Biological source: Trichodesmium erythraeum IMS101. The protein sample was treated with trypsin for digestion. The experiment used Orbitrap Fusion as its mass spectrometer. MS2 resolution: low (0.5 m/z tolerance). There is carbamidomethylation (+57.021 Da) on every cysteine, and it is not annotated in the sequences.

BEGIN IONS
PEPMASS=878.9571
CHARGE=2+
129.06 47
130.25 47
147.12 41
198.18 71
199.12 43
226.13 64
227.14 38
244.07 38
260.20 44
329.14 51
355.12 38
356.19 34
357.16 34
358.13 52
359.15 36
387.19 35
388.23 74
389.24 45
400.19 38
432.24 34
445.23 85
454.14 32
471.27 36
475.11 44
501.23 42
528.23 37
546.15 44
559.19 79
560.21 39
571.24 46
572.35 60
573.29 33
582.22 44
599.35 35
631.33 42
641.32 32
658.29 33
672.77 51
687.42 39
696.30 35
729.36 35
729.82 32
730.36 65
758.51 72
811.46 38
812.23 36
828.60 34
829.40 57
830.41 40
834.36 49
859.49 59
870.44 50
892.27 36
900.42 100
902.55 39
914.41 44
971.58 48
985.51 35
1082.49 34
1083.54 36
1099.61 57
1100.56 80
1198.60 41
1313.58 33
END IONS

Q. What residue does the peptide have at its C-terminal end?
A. Lysine, written K.

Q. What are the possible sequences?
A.
1. DKEADVQAAAADAIGALK (99%)

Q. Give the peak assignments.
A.
y1-H2O: 129.06
y1: 147.12
b2-H2O: 226.13
b2: 244.07
y2: 260.20
b3-H2O: 355.12
y4: 388.23
y5: 501.23
b5: 559.19
b5 isotope: 560.21
y6: 572.35
b6: 658.29
y7: 687.42
y8: 758.51
y9: 829.40
y10: 900.42
y11: 971.58
y12: 1099.61
y13: 1198.60
y14: 1313.58